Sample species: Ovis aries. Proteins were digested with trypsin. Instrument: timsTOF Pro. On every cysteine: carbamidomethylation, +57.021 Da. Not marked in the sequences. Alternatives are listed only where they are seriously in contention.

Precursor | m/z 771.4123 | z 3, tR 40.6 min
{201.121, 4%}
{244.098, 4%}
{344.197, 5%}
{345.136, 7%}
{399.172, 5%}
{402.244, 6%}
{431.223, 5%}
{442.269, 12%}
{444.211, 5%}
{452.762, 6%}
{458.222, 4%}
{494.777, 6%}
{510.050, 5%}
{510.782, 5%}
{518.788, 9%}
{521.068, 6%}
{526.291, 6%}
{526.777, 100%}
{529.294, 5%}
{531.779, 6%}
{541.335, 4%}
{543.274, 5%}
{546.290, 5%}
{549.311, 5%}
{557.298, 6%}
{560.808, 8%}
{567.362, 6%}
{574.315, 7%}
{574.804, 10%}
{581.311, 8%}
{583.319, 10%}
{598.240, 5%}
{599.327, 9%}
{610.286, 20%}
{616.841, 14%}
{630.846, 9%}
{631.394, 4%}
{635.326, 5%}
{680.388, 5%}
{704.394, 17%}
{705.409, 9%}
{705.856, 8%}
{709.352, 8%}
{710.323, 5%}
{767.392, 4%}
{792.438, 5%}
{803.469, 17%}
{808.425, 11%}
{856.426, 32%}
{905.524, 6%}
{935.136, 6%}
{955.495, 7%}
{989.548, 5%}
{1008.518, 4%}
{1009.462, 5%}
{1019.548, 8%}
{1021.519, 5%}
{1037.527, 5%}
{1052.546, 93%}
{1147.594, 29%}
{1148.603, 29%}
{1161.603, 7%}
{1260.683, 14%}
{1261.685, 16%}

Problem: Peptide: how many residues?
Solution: Number of residues: 20.

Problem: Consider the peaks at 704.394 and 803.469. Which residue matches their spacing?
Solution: The observed gap, 99.075, agrees with the residue mass of valine (V), 99.068.

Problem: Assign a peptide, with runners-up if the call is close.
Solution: VKDVYVVTDQIPVFVTM[+15.9949]SQK (confidence 99%)

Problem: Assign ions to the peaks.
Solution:
- y3-H2O, 344.197
- b7^2+, 402.244
- b4, 442.269
- VTDQ internal, 444.211
- b8^2+, 452.762
- y9-CH4SO^2+, 494.777
- y9^2+, 526.777
- y5-CH4SO, 546.290
- y10-H2O^2+, 574.315
- y10-NH3^2+, 574.804
- y10^2+, 583.319
- y5, 610.286
- b11^2+, 630.846
- b6, 704.394
- y6, 709.352
- b7, 803.469
- y7, 856.426
- y8, 955.495
- b9, 1019.548
- y9, 1052.546
- b10, 1147.594
- y10-NH3, 1148.603
- b11, 1260.683
- b11 13C, 1261.685

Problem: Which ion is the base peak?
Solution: The identity of the m/z 526.777 peak is y9^2+: the last 9 residues (PVFVTMSQK), charge 2+.

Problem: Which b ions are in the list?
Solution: b4, b6, b7, b8, b9, b10 and b11.

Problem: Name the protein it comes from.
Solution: Mitochondrial assembly of ribosomal large subunit protein 1 (JEQ12_015409, A0A836D3J3), residues 223 to 242; the same sequence is also encoded elsewhere (other genes: 1).